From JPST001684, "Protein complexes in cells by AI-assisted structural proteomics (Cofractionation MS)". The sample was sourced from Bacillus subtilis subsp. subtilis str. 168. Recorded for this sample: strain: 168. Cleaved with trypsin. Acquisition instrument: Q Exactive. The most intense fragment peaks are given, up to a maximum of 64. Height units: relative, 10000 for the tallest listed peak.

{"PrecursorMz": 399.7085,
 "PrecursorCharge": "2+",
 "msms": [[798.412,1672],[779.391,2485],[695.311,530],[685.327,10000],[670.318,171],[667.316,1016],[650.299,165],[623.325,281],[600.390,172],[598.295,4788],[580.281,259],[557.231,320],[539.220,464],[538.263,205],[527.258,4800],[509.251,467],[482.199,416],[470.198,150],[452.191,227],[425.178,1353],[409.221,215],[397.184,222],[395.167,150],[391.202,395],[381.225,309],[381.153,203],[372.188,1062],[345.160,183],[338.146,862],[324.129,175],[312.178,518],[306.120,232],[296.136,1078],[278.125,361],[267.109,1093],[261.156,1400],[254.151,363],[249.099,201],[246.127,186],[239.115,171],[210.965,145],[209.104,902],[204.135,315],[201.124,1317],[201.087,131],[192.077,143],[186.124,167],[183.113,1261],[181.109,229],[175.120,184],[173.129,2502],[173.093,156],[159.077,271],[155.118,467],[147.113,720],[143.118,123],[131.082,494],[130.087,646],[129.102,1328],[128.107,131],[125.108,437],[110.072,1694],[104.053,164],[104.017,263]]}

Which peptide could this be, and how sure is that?
LSAHEGGK (prob. 99%)

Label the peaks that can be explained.
685.327 = y7, 527.258 = y5, 598.295 = y6, 173.129 = a2, 110.072 = imm H, 798.412 = precursor, 261.156 = y3, 425.178 = int SAHE, 129.102 = y1-H2O, 201.124 = b2, 183.113 = b2-H2O, 267.109 = int HE, 296.136 = int SAH, 372.188 = y4-H2O, 667.316 = y7-H2O, 209.104 = int AH, 338.146 = int AHE, 147.113 = y1, 130.087 = y1-NH3, 131.082 = int SA-CO, 509.251 = y5-H2O, 254.151 = b3-H2O, 278.125 = int SAH-H2O, 204.135 = y2, 381.225 = a4, 159.077 = int SA, 580.281 = y6-H2O, 306.120 = int HEG-H2O, 181.109 = int AH-CO, 409.221 = b4, 538.263 = b5, 381.153 = int HEGG, 249.099 = int HE-H2O, 324.129 = int HEG, 239.115 = int HE-CO, 186.124 = y2-H2O, 395.167 = int AHEG

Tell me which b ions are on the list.
b2, b4 and b5.